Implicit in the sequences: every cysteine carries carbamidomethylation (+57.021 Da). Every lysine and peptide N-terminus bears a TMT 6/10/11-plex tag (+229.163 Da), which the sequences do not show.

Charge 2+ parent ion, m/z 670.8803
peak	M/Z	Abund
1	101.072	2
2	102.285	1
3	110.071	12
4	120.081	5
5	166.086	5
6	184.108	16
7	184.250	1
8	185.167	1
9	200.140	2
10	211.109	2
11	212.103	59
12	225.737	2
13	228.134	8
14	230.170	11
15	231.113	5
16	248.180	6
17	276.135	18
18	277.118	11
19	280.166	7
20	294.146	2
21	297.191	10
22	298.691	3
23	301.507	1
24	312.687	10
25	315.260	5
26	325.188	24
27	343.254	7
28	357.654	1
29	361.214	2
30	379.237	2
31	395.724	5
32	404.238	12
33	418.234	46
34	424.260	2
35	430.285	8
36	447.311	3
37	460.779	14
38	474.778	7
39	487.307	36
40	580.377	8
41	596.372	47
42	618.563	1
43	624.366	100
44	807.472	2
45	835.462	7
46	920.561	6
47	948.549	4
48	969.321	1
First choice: LSGHPNIVQF
Confidence: 99%
Modified residues: only the fixed ones | Molecular formula: C59[13C]4H98N15[15N]O16 | Error: +0.7 ppm | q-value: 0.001 | Organism: Homo sapiens | Peptide ends: one end was not made by the enzyme | Order not shown by the fragments: none
Peak annotations: 101.072 imm Q, 110.071 imm H, 120.081 imm F, 166.086 y1, 184.108 internal-PN-CO, 200.140 internal-NI-CO, 212.103 internal-PN, 228.134 internal-NI, 230.170 tag ion, 276.135 y2-H2O, 277.118 y2-NH3, 294.146 y2, 315.260 a1, 325.188 internal-PNI, 343.254 b1, 361.214 b5²⁺, 418.234 b6²⁺, 430.285 b2, 474.778 b7²⁺, 487.307 b3, 596.372 a4, 624.366 b4, 807.472 a6, 835.462 b6, 948.549 b7

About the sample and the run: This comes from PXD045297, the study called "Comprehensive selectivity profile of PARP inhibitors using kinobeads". In terms of species, the sample is from Homo sapiens. Sample conditions: material: lysate mix of HEK293, K-562, HepG2 cells and placenta; method: kinobeads pull-down, TMT labelled. Digestion was done with trypsin.